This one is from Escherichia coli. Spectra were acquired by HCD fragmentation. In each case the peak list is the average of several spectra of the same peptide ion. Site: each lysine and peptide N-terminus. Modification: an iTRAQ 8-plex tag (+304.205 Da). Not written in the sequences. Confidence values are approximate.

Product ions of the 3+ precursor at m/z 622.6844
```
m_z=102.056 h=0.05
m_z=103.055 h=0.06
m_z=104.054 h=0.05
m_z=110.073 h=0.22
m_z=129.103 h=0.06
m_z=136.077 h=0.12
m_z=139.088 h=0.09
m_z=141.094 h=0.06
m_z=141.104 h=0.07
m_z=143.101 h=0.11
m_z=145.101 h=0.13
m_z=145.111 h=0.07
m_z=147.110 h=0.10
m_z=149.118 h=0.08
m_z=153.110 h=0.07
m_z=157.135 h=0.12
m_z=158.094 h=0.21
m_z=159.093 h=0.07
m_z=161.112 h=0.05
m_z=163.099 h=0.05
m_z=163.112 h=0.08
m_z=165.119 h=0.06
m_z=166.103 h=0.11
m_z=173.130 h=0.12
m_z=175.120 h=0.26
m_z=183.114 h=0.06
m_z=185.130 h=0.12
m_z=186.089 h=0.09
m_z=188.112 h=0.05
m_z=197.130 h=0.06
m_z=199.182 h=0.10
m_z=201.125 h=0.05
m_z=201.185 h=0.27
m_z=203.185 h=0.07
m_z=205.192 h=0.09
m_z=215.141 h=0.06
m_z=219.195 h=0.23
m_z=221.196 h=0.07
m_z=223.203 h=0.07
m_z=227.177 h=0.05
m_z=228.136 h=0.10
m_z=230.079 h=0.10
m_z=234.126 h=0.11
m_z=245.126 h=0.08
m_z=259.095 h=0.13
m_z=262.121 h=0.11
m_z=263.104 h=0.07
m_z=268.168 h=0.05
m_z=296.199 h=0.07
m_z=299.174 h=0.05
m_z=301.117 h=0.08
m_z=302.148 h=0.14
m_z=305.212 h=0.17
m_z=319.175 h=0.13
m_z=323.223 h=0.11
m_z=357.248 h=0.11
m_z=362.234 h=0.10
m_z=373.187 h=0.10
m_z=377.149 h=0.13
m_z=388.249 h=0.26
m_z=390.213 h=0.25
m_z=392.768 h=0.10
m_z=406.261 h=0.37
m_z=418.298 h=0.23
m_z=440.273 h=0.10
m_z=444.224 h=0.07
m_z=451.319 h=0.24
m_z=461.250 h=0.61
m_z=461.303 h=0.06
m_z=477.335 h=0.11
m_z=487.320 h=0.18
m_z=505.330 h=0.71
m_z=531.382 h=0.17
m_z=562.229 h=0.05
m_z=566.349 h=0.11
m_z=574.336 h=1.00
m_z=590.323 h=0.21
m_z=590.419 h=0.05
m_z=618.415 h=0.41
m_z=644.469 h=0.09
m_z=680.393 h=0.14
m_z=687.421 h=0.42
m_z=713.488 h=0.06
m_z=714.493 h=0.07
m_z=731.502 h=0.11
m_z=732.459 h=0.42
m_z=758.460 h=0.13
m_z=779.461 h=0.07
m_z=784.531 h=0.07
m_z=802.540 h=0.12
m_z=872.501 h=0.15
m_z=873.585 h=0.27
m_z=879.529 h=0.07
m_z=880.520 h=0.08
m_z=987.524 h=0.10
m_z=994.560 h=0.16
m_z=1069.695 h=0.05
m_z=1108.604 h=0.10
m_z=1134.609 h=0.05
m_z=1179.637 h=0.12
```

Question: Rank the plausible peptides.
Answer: TVINFDNAIIAAGSR
Certainty: almost certain, 99%
Also possible: none

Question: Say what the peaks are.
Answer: internal-AI-CO (157.135); y_1-NH3 (158.094); y_1 (175.120); internal-AI (185.130); internal-NA (186.089); internal-II-CO (199.182); internal-II (227.177); internal-IN (228.136); internal-DN (230.079); internal-NF-CO (234.126); y_2-NH3 (245.126); internal-NF (262.121); internal-FD (263.104); internal-NAI (299.174); internal-DNA (301.117); y_3-NH3 (302.148); tag ion (305.212); y_3 (319.175); y_4-NH3 (373.187); internal-NFD (377.149); y_4 (390.213); b_1 (406.261); y_5-NH3 (444.224); y_5 (461.250); a_2 (477.335); b_2-H2O (487.320); b_2 (505.330); y_6 (574.336); a_3 (590.419); b_3 (618.415); y_7 (687.421); b_4 (732.459); y_8 (758.460); y_9 (872.501); b_5 (879.529); b_5 isotope (880.520); y_10 (987.524); b_6 (994.560); b_7 (1108.604); y_11 (1134.609); b_8 (1179.637)